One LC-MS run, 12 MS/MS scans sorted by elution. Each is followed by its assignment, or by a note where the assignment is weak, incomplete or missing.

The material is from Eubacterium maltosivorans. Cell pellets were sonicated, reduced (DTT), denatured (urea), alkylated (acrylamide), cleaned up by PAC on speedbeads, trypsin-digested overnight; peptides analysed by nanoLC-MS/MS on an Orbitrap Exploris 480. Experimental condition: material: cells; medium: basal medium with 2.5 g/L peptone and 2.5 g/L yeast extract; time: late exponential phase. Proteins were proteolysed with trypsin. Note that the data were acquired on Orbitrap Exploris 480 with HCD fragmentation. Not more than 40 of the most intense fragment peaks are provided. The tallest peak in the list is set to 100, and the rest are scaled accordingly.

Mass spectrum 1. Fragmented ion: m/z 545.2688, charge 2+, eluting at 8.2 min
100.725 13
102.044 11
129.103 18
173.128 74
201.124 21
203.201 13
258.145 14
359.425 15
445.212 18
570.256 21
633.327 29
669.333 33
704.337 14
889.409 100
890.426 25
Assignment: SLGYVEHER - 99%
Cleavages seen: 4 of 8
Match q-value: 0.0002
Peak annotations: 173.128 a2, 201.124 b2, 258.145 b3, 445.212 y7^2+, 570.256 y4, 669.333 y5, 889.409 y7

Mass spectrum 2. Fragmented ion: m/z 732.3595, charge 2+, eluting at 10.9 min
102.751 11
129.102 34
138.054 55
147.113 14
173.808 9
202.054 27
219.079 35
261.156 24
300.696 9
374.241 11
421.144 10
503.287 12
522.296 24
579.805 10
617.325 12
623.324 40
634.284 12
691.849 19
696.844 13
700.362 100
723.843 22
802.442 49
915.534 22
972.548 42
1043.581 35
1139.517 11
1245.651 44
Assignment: AM(+15.99)SDAGLGKNELNK - 99%
Cleavages seen: 12 of 13
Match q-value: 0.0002
Peak annotations: 129.102 y1-18, 147.113 y1, 219.079 b2, 261.156 y2, 374.241 y3, 421.144 b4, 503.287 y4, 522.296 y10^2+, 579.805 y11^2+, 617.325 y5, 623.324 y12^2+, 696.844 y13^2+, 700.362 precursor-64^2+, 723.843 precursor-17^2+, 802.442 y7, 915.534 y8, 972.548 y9, 1043.581 y10, 1245.651 y12

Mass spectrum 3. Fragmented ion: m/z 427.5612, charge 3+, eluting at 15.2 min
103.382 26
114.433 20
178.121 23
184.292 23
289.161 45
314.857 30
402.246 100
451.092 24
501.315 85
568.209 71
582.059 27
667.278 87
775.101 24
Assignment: HNDSNVLVLGGR - 90%
Cleavages seen: 5 of 11
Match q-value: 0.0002
Peak annotations: 289.161 y3, 402.246 y4, 501.315 y5, 568.209 b5, 667.278 b6

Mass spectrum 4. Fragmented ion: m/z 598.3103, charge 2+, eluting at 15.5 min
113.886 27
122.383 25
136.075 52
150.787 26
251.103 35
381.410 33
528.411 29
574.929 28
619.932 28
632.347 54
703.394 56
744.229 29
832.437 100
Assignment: YSIEAMTRPK - 90%
Cleavages seen: 4 of 9
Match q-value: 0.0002
Peak annotations: 136.075 imm. Y, 251.103 b2, 632.347 y5, 703.394 y6, 832.437 y7

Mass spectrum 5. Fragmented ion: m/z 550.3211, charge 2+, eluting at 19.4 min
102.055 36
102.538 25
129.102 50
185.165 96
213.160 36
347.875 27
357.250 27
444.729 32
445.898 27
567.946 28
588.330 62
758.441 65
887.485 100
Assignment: VLEGIGSSPIK - 90%
Cleavages seen: 4 of 10
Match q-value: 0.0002
Peak annotations: 102.055 imm. E, 129.102 y1-18, 185.165 a2, 213.160 b2, 357.250 y3, 588.330 y6, 758.441 y8, 887.485 y9

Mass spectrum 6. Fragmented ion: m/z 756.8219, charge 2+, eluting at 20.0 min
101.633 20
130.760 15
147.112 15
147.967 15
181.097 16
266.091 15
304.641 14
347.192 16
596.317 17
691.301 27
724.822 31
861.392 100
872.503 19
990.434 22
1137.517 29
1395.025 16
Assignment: MPM(+15.99)FEPSDSQEAK - 95%
Cleavages seen: 5 of 12
Peak annotations: 147.112 y1, 347.192 y3, 691.301 y12^2+, 724.822 precursor-64^2+, 861.392 y8, 990.434 y9

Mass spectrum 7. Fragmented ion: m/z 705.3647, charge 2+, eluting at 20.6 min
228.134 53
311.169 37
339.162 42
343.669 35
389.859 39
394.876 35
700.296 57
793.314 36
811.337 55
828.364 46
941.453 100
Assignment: QVGAILQGHPDM(+15.99)K - 90%
Cleavages seen: 4 of 12
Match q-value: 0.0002
Peak annotations: 228.134 b2, 339.162 b4-17, 700.296 y6, 811.337 y7-17, 828.364 y7, 941.453 y8

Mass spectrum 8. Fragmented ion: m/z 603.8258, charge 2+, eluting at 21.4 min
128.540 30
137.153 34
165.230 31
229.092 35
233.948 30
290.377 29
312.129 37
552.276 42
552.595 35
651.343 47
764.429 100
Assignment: NNTILVNGFSK - 90%
Cleavages seen: 4 of 10
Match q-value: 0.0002
Peak annotations: 229.092 b2, 312.129 b3-18, 552.276 y5, 651.343 y6, 764.429 y7

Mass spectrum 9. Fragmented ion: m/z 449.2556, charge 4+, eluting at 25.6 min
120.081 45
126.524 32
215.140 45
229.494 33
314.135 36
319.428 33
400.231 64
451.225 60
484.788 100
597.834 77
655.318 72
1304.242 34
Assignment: RLILTHFSPEISPQR - 60%
Peak annotations: 120.081 imm. F, 215.140 int LT, 314.135 int SPE, 400.231 y3, 484.788 b8^2+, 597.834 b10^2+

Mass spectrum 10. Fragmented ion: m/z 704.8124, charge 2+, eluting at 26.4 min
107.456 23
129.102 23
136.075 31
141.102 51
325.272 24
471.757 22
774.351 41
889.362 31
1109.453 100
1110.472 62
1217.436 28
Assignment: IWGYDYYGDTR - 90%
Cleavages seen: 3 of 10
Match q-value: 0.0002
Peak annotations: 136.075 imm. Y, 774.351 y6, 889.362 y7, 1109.453 y9

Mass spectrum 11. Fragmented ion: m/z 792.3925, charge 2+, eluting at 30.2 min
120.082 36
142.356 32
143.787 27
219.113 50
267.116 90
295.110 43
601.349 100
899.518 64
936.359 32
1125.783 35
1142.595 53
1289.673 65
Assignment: YMFGGEAQVPMVVR - 90%
Cleavages seen: 4 of 13
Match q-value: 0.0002
Peak annotations: 120.082 imm. F, 267.116 a2, 295.110 b2, 601.349 y5, 899.518 y8, 1142.595 y11, 1289.673 y12

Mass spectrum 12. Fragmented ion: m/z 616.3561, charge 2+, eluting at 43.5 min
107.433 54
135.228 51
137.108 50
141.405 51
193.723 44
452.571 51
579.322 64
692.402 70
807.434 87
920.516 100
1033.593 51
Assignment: PTILDLIAYGR - 99%
Cleavages seen: 5 of 10
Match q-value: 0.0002
Peak annotations: 579.322 y5, 692.402 y6, 807.434 y7, 920.516 y8, 1033.593 y9